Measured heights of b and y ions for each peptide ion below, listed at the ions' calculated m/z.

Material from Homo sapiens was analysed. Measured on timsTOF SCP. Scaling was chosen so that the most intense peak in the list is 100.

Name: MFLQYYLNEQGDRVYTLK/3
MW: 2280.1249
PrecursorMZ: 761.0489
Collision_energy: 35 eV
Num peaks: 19
260.197 40 y2
279.116 56 b2
361.245 29 y3
390.242 45 y6²⁺
392.200 23 b3
520.259 41 b4
524.308 50 y4
604.817 41 y10²⁺
661.839 46 y11²⁺
683.322 54 b5
718.381 51 y12²⁺
779.477 30 y6
799.912 86 y13²⁺
846.385 34 b6
881.444 67 y14²⁺
945.473 100 y15²⁺
1002.015 44 y16²⁺
1075.549 53 y17²⁺
1322.670 24 y11

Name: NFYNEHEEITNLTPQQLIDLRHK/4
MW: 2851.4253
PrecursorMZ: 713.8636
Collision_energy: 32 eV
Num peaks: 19
425.182 56 b3
539.225 81 b4
553.357 48 y4
575.838 100 y9²⁺
624.365 71 y10²⁺
668.267 52 b5
668.384 43 y5
674.888 44 y11²⁺
731.430 15 y12²⁺
752.839 68 b12²⁺
781.468 26 y6
788.452 62 y13²⁺
805.326 42 b6
838.976 72 y14²⁺
934.369 18 b7
1022.611 39 y8
1063.412 65 b8
1176.496 75 b9
1247.722 56 y10

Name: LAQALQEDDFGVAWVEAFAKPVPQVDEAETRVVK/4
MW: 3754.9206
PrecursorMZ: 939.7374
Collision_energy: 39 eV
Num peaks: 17
313.187 100 b3
384.224 78 b4
497.308 85 b5
573.312 82 y10²⁺
602.398 53 y5
625.367 66 b6
685.867 56 y12²⁺
731.441 60 y6
754.409 71 b7
783.928 55 y14²⁺
869.436 74 b8
957.028 62 y17²⁺
984.463 55 b9
992.547 68 y18²⁺
1046.548 17 y9
1057.068 18 y19²⁺
1106.602 66 y20²⁺

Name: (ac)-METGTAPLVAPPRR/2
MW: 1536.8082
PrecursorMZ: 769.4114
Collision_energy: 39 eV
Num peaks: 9
303.101 21 b2
404.149 60 b3
461.170 77 b4
525.326 40 y4
562.218 100 b5
596.363 50 y5
633.255 40 b6
1134.674 47 y11
1235.722 37 y12

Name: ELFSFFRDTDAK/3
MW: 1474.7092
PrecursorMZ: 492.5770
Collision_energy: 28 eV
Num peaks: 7
426.714 29 y7²⁺
434.225 60 y4
500.248 70 y8²⁺
543.764 97 y9²⁺
549.251 80 y5
617.299 100 y10²⁺
852.421 34 y7

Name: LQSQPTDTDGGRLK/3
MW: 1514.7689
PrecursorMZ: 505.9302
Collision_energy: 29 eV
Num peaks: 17
242.150 25 b2
329.182 58 b3
373.711 100 y7²⁺
431.225 78 y8²⁺
457.241 33 b4
473.319 44 y4
481.749 52 y9²⁺
530.275 76 y10²⁺
530.341 63 y5
594.304 39 y11²⁺
637.820 44 y12²⁺
645.368 56 y6
701.850 47 y13²⁺
746.416 61 y7
861.442 48 y8
962.490 30 y9
1059.543 31 y10

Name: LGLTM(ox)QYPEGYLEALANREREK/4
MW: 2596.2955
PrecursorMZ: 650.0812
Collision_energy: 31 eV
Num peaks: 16
385.245 35 b4
451.744 89 y7²⁺
508.286 45 y8²⁺
532.280 32 b5
543.804 51 y9²⁺
608.326 100 y10²⁺
660.339 34 b6
664.868 39 y11²⁺
746.399 87 y12²⁺
774.910 37 y13²⁺
823.402 52 b7
839.431 28 y14²⁺
887.958 36 y15²⁺
1083.530 4 b19²⁺
1161.581 4 b20²⁺
1269.582 33 b11

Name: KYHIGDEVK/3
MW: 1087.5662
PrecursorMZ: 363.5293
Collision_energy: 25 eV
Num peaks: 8
246.181 65 y2
429.224 65 b3
480.743 71 y8²⁺
547.272 46 y5
660.356 67 y6
714.357 6 b6
797.415 48 y7
843.400 100 b7

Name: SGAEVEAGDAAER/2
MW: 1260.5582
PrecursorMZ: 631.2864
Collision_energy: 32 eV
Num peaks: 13
216.098 63 b3
345.140 37 b4
375.199 63 y3
444.209 19 b5
446.236 54 y4
561.263 37 y5
573.251 56 b6
618.284 100 y6
644.289 32 b7
689.321 46 y7
818.364 66 y8
917.432 18 y9
1046.475 46 y10

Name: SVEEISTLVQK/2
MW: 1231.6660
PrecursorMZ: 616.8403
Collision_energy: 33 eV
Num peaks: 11
275.171 40 y2
316.150 88 b3
374.240 26 y3
445.193 43 b4
487.324 22 y4
558.277 27 b5
588.372 18 y5
675.404 36 y6
788.488 100 y7
917.530 44 y8
1046.573 41 y9

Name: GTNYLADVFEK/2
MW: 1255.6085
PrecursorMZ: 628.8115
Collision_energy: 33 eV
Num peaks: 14
273.119 25 b3
276.155 19 y2
423.224 40 y3
436.183 39 b4
522.292 44 y4
549.267 41 b5
620.304 44 b6
637.319 46 y5
708.356 57 y6
735.331 45 b7
821.440 100 y7
834.399 31 b8
984.504 29 y8
1098.547 34 y9

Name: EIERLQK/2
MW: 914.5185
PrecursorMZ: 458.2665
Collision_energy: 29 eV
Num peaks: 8
275.171 64 y2
388.255 61 y3
528.278 71 b4
544.357 83 y4
641.362 81 b5
673.399 83 y5
769.420 100 b6
786.483 34 y6